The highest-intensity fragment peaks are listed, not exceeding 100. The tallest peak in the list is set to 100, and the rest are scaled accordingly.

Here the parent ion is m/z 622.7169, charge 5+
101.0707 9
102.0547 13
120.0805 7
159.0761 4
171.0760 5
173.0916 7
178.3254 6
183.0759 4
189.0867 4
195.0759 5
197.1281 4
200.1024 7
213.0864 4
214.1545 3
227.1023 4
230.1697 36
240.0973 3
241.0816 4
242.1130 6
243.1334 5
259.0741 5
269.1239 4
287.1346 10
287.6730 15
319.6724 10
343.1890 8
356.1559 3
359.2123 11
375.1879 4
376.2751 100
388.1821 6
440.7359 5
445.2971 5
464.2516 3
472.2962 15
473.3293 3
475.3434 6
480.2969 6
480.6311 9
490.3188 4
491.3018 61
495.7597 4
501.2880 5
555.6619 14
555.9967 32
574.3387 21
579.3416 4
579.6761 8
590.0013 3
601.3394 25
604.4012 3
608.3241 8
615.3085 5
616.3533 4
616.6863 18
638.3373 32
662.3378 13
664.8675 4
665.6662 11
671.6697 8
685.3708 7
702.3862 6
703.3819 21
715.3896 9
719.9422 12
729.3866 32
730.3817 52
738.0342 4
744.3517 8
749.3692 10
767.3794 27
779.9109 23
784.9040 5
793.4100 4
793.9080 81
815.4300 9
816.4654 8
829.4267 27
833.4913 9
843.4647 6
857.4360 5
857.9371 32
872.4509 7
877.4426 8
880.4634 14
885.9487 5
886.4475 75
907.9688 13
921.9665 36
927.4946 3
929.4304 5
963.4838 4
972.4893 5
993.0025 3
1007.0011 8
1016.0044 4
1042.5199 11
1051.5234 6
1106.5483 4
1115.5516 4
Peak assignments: 376.2751 [y_1] | 491.3018 [y_2] | 638.3373 [y_3] | 319.6724 [y_3 2+] | 767.3794 [y_4] | 880.4634 [y_5] | 440.7359 [y_5 2+] | 359.2123 [b_1] | 472.2962 [b_2] | 601.3394 [b_3] | 730.3817 [b_4] | 843.4647 [b_5] | 608.3241 [b_8 2+] | 664.8675 [b_9 2+] | 729.3866 [b_10 2+] | 793.9080 [b_11 2+] | 829.4267 [b_12 2+] | 857.9371 [b_13 2+] | 886.4475 [b_14 2+] | 921.9665 [b_15 2+] | 972.4893 [b_16 2+] | 1016.0044 [b_17 2+] | 1051.5234 [b_18 2+] | 1115.5516 [b_19 2+] | 574.3387 [y_3-CH4SO] | 287.6730 [y_3-CH4SO 2+] | 703.3819 [y_4-CH4SO] | 749.3692 [y_4-H2O] | 375.1879 [y_4-H2O 2+] | 816.4654 [y_5-CH4SO] | 495.7597 [y_6-H2O 2+] | 784.9040 [b_11-H2O 2+] | 877.4426 [b_14-H2O 2+] | 963.4838 [b_16-H2O 2+] | 1007.0011 [b_17-H2O 2+] | 1042.5199 [b_18-H2O 2+] | 1106.5483 [b_19-H2O 2+] | 702.3862 [a_4] | 159.0761 [internal SA] | 171.0760 [internal TS-H2O] | 173.0916 [internal AT] | 189.0867 [internal TS] | 200.1024 [internal AQ] | 243.1334 [internal LE] | 269.1239 [internal SAQ-H2O] | 287.1346 [internal SAQ] | 388.1821 [internal TSAQ] | 101.0707 [Imm-Q] | 102.0547 [Imm-E] | 230.1697 [whole tag]
Suggested sequence: [TMT6plex]-ELEEISERLEEAGGATSAQIEM[Oxidation]N[Deamidated]K[TMT6plex] (high, 99%)
PTMs: a TMT 6/10/11-plex tag on the N-terminus, oxidation on M22, deamidation on N23 and a TMT 6/10/11-plex tag on K24 | Chemical formula: C124[13C]8H219N31[15N]2O50S | Calculated mass: 3108.5538 Da | Bond coverage: 21 of 23 | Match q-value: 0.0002

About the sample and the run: This sample is of Mus musculus origin. Proteins were proteolysed with trypsin. The data come from Orbitrap Fusion Lumos.